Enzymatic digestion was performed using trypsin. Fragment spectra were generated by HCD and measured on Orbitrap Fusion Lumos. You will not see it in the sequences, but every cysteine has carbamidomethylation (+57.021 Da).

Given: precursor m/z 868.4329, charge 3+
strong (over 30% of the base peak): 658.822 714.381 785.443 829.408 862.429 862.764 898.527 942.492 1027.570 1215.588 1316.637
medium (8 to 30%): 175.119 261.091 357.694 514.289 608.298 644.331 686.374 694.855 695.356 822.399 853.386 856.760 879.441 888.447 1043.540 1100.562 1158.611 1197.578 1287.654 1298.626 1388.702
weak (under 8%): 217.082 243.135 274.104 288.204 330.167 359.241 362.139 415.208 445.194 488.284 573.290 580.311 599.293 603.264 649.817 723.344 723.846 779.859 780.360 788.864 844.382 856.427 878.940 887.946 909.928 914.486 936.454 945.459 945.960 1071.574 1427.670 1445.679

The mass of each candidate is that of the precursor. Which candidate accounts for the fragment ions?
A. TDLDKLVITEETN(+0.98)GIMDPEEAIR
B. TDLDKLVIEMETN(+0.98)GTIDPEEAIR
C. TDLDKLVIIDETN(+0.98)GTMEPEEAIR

Answer: B
Counting the matched b and y ions gives 19 for A, 36 for B and 16 for C.

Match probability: 99%
Fragment annotation: 175.12 (y1); 288.20 (y2); 359.24 (y3); 488.28 (y4); 714.38 (y6); 357.69 (y6^2); 829.41 (y7); 415.21 (y7^2); 942.49 (y8); 1043.54 (y9); 1100.56 (y10); 1215.59 (y11); 608.30 (y11^2); 1316.64 (y12); 658.82 (y12^2); 1445.68 (y13); 723.34 (y13^2); 788.86 (y14^2); 853.39 (y15^2); 909.93 (y16^2); 217.08 (b2); 330.17 (b3); 445.19 (b4); 573.29 (b5); 686.37 (b6); 785.44 (b7); 898.53 (b8); 1027.57 (b9); 514.29 (b9^2); 1158.61 (b10); 1287.65 (b11); 644.33 (b11^2); 1388.70 (b12); 694.86 (b12^2); 887.95 (b16^2); 945.46 (b17^2); 1197.58 (y11-H2O); 599.29 (y11-H2O^2); 1298.63 (y12-H2O); 649.82 (y12-H2O^2); 1427.67 (y13-H2O); 779.86 (y14-H2O^2); 844.38 (y15-H2O^2); 822.40 (b15-H2O^2); 878.94 (b16-H2O^2); 936.45 (b17-H2O^2); 862.43 (prec-H2O^3); 862.76 (prec-NH3^3); 243.14 (IE internal); 261.09 (EM internal); 274.10 (TN(+0.98)G internal); 362.14 (MET internal); 695.36 (b12^2 iso1); 723.85 (y13^2 iso1); 780.36 (y14-H2O^2 iso1); 879.44 (b16-H2O^2 iso1); 888.45 (b16^2 iso1); 945.96 (b17^2 iso1)